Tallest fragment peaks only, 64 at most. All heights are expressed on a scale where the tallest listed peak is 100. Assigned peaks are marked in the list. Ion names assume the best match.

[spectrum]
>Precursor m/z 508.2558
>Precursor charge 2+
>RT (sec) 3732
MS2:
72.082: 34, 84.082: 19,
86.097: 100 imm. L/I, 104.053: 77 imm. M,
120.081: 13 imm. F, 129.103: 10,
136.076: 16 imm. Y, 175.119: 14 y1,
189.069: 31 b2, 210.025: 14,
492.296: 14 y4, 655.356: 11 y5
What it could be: {"MGATYFLGR": "99%"}
Mods: none | Molecular formula: C46H70N12O12S | Calculated monoisotopic mass: 1014.4957 Da | Precursor error: +1.3 ppm | Matched intensity: 78% | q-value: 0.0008 | Order taken from the database: M1-G2, A3-T4, F6-G8

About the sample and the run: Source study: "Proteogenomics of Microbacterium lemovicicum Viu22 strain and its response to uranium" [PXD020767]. Species of origin: Microbacterium sp. LEw-1055. Shotgun proteomics of the bacterium Microbacterium lemovicicum Viu22 exposed to 10 µM uranyl nitrate versus an untreated control, sampled at 30 min, 4 h and 24 h. Proteins were identified against a database derived from the strain's complete genome. Recorded for this sample: strain: Viu22. The protein sample was treated with trypsin for digestion. Run on Q Exactive HF.